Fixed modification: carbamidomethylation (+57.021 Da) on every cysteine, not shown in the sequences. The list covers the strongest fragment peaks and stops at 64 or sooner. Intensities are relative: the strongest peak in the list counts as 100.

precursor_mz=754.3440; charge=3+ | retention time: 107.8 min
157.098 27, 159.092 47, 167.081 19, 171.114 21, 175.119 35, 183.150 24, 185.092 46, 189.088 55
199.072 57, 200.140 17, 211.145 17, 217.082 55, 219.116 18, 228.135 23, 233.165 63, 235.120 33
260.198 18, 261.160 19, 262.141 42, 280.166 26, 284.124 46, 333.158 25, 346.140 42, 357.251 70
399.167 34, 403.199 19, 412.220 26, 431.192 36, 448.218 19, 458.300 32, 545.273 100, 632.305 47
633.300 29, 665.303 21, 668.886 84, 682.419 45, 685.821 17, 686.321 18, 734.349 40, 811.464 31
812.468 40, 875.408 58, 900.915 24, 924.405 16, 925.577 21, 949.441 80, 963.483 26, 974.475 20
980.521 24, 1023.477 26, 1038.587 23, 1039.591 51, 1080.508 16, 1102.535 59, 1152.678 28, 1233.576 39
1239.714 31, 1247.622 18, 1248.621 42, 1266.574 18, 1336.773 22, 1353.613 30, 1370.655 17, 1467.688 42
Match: DTFPGEFPHMGAVGWSPWDK - confident, 99%
Monoisotopic mass: 2260.0048 Da
Bond coverage: 13 of 19
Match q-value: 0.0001
Stretches of unproven order: D1-T2, G5-F7, G11-A12, G14-W15, D19-K20
Peak labels: internal VG 157.10, imm. W 159.09, internal SP-H2O 167.08, internal AV 171.11, internal SP 185.09, a2 189.09, b2-H2O 199.07, b2 217.08, internal GAV 228.14, internal PH 235.12, y2 262.14, internal PGE 284.12, b3-H2O 346.14, internal PWD 399.17, internal TFPG 403.20, y3-NH3 431.19, y3 448.22, y4 545.27, y5 632.31, y17^3 633.30, internal PGEFPH 665.30, y12^2 685.82, y12^2 13C 686.32, y13^2 734.35, y7 875.41, y16^2 900.92, y17^2 949.44, y8 974.48, y10 1102.54, y11 1233.58, y12-NH3 1353.61, y13 1467.69

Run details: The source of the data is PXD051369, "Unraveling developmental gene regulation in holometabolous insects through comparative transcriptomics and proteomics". The sample was prepared from Bombyx mori. Digestion of the proteins employed trypsin. Instrument = Orbitrap Exploris 480; fragmentation = HCD.